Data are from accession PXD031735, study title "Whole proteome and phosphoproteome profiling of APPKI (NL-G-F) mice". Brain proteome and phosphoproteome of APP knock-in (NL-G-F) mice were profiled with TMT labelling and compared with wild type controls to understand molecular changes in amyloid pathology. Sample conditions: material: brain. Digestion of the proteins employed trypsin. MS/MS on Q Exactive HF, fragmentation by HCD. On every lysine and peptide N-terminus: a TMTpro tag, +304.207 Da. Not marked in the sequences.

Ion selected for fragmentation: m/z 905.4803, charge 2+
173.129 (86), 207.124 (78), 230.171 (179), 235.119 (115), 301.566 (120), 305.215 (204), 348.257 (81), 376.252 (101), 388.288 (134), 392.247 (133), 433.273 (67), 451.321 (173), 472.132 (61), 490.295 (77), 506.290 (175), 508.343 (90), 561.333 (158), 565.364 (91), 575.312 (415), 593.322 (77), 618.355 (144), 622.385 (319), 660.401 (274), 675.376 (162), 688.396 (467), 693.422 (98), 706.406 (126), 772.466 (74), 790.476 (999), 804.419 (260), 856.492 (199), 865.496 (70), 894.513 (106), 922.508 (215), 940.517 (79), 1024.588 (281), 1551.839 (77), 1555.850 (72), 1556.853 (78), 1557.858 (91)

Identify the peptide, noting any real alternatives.
1) SNS[+79.9663]LPHPAGGGK [99%]

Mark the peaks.
y1 451.321, y2 508.343, y3 565.364, y4 622.385, y5 693.422, y6 790.476, y8 1024.588, b1 392.247, b2 506.290, b3-H3PO4 575.312, b4-H3PO4 688.396, b6-H3PO4 922.508, parent-H3PO4++ 856.492, int. PH-CO 207.124, int. PH 235.119, whole tag 305.215

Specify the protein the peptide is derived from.
Dystrophia myotonica WD repeat-containing protein (Dmwd, Q08274), residues 485 to 496.